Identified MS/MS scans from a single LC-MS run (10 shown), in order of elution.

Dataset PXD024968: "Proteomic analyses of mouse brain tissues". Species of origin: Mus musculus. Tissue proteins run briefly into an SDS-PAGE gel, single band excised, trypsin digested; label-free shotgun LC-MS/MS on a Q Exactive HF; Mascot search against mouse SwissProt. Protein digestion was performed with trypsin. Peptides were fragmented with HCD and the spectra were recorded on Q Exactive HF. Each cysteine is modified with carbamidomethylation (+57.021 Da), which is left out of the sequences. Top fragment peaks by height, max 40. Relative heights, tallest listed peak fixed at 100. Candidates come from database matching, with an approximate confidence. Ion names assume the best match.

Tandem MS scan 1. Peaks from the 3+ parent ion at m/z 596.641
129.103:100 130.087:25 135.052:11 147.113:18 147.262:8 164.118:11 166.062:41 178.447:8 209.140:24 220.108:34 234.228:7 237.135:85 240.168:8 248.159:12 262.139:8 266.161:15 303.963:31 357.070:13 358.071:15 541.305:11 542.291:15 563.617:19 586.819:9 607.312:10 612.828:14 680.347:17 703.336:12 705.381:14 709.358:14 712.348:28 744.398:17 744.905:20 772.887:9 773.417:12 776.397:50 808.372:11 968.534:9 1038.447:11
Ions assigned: y1 at 147.11; y2 at 262.14; y6 at 808.37; y8 at 1038.45; y12 2+ at 712.35; y13 2+ at 776.40; y14 3+ at 563.62; b2 at 237.14; y1-H2O at 129.10; y1-NH3 at 130.09; y5-CH4SO at 607.31; y12-CH4SO 2+ at 680.35; y12-H2O 2+ at 703.34; y13-CH4SO 2+ at 744.40; a2 at 209.14; y13-CH4SO 2+ iso1 at 744.91
Call: VHKGSIKETHYM(+15.99)VDK, fairly confident
Cleavages seen: 7 of 14

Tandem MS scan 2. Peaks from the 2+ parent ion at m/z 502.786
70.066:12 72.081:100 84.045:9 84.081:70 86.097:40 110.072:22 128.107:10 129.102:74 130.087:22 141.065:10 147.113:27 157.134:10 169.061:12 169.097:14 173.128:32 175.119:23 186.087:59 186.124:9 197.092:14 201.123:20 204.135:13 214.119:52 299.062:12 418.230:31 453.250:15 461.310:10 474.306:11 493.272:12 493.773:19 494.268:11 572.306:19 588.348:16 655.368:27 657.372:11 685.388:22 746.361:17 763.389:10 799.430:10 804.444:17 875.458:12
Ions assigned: y1 at 147.11; y4 at 461.31; y7 at 804.44; y8 2+ at 453.25; b2 at 201.12; y1-H2O at 129.10; y1-NH3 at 130.09; a2 at 173.13; precursor-NH3 2+ at 494.27; imm(V) at 72.08; imm(K-NH3) at 84.08; imm(L/I) at 86.10
Call: VTDDISKVK, confident
Cleavages seen: 4 of 8

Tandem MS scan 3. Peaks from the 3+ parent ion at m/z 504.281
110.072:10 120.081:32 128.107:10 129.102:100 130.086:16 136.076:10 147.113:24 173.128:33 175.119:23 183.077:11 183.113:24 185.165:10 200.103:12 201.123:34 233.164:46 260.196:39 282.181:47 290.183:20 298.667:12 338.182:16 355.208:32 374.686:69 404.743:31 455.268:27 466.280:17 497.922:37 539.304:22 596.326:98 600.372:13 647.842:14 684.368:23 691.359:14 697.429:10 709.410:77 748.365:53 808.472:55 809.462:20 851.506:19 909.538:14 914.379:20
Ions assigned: y1 at 147.11; y2 at 260.20; y5 at 600.37; y6 at 697.43; y8 at 851.51; y1-H2O at 129.10; y1-NH3 at 130.09
Call: VKVM(+15.99)DAPGPPKDLK, fairly confident
Cleavages seen: 5 of 13

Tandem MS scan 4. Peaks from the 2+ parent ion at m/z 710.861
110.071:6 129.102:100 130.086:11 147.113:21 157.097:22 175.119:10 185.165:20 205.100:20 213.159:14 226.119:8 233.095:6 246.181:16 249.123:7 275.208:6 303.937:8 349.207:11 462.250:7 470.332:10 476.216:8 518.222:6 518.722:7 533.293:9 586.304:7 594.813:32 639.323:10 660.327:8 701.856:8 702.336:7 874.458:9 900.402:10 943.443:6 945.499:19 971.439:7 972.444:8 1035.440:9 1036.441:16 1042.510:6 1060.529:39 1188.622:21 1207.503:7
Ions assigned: y1 at 147.11; y2 at 246.18; y4 at 462.25; y5 at 533.29; y8 at 874.46; y9 at 945.50; y10 at 1060.53; y11 at 1188.62; y11 2+ at 594.81; y12 2+ at 660.33; b2 at 233.10; b4 at 476.22; y1-H2O at 129.10; y1-NH3 at 130.09; y10-H2O at 1042.51; y11-NH3 2+ at 586.30; a2 at 205.10; precursor-H2O 2+ at 701.86; precursor-NH3 2+ at 702.34
Call: TMKDANNLASEVK, confident
Cleavages seen: 9 of 12

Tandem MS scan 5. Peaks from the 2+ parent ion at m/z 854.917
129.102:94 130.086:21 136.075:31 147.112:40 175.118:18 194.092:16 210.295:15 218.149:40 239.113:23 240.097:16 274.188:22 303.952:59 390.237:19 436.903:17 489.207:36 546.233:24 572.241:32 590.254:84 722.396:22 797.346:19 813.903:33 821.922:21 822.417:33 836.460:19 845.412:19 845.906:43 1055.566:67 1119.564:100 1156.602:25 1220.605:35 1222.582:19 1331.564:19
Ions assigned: y1 at 147.11; y2 at 218.15; y4 at 390.24; y11 at 1119.56; y12 at 1220.61; b4 at 489.21; b5 at 590.25; y1-H2O at 129.10; y1-NH3 at 130.09; y11-CH4SO at 1055.57; b5-H2O at 572.24; precursor-H2O 2+ at 845.91; HT internal at 239.11; imm(Y) at 136.08
Call: TSYHTPADM(+15.99)LSVTAAK, fairly confident
Cleavages seen: 5 of 15

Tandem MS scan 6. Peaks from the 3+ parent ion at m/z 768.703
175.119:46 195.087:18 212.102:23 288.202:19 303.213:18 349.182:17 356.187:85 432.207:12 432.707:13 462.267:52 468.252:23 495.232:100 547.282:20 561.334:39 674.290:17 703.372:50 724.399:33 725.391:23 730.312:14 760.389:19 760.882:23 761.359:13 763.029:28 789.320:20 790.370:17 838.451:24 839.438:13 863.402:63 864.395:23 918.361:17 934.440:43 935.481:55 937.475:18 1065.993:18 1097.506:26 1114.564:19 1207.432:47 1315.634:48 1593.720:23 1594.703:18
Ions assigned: y1 at 175.12; y9 at 1114.56; y12 at 1315.63; y14 at 1593.72; b5 2+ at 356.19; b7 2+ at 495.23; precursor-NH3 3+ at 763.03
Call: WRRPDYDGGSPNLSYHVER, fairly confident
Cleavages seen: 4 of 18

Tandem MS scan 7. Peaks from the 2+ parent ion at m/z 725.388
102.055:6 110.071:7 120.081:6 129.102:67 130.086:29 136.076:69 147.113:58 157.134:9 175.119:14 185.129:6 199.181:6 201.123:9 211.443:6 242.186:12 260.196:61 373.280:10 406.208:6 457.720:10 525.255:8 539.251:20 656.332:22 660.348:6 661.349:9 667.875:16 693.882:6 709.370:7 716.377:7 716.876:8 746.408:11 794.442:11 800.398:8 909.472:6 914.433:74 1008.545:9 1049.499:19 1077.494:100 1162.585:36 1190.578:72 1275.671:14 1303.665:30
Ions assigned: y1 at 147.11; y2 at 260.20; y3 at 373.28; y7 at 794.44; y8 at 909.47; y9 at 1008.55; y12 2+ at 667.88; b6 at 656.33; b8 at 800.40; b9 at 914.43; b9 2+ at 457.72; b10 at 1077.49; b10 2+ at 539.25; b11 at 1190.58; b12 at 1303.67; y1-H2O at 129.10; y1-NH3 at 130.09; y2-H2O at 242.19; a10 at 1049.50; a11 at 1162.59; a12 at 1275.67; precursor-H2O 2+ at 716.38; precursor-NH3 2+ at 716.88; imm(Y) at 136.08
Call: DAVRVDSGNYILK, confident
Cleavages seen: 9 of 12

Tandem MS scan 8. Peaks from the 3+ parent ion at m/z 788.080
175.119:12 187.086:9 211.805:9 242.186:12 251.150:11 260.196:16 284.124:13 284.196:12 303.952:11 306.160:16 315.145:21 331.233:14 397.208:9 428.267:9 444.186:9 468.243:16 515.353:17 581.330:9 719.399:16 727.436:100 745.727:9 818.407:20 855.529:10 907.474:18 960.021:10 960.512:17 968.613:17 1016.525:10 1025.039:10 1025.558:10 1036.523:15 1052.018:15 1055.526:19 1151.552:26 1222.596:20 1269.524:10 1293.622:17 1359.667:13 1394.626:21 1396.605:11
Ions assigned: y2 at 260.20; y3 at 331.23; y5 at 515.35; y7 at 727.44; y8 at 855.53; y8 2+ at 428.27; y9 at 968.61; y17 2+ at 960.02; b3 at 315.15; b4 at 444.19; b12 at 1394.63; b14 2+ at 818.41; b19 2+ at 1052.02; y2-H2O at 242.19; PDA internal at 284.12; PDAI internal at 397.21; PDAIA internal at 468.24; PDAIAI internal at 581.33
Call: AGWEEEKTKGYDLKPDAIAIK, fairly confident
Cleavages seen: 8 of 20

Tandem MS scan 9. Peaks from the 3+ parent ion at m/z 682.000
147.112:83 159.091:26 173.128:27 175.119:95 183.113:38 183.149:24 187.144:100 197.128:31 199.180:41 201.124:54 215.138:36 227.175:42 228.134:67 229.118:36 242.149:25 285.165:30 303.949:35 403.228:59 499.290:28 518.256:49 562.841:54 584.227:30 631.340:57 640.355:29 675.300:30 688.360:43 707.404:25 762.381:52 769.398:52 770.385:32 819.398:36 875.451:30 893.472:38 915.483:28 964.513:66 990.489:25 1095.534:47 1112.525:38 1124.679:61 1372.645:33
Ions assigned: y1 at 147.11; y6 at 707.40; y8 at 893.47; y9 at 964.51; y10 at 1095.53; y12 at 1372.65; b2 at 228.13; y8-H2O at 875.45; y14-NH3 2+ at 770.39
Call: LNMEAINYMAADGDFKIK, fairly confident
Cleavages seen: 7 of 17

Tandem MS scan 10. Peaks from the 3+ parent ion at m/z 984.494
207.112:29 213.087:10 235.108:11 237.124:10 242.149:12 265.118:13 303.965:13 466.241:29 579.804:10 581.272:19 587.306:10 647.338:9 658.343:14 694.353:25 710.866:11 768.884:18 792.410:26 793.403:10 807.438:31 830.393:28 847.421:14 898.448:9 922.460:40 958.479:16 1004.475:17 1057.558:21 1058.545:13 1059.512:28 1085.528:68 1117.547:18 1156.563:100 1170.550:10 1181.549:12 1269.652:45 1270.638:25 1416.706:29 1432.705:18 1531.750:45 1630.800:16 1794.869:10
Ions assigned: y3 at 466.24; y4 at 581.27; y5 at 694.35; y6 at 807.44; y7 at 922.46; y8 at 1085.53; y9 at 1156.56; y10 at 1269.65; y11 at 1416.71; y12 at 1531.75; y13 at 1630.80; b4 at 587.31; b5 at 658.34; b7 at 830.39; b8 at 958.48; b9 at 1057.56; b10 2+ at 579.80; b12 2+ at 710.87; b15 2+ at 898.45; AY-CO internal at 207.11; AY internal at 235.11; TY-CO internal at 237.12; TY internal at 265.12
Call: RPWFAGDKVTYVDFLAYDILDQYR, confident
Cleavages seen: 17 of 23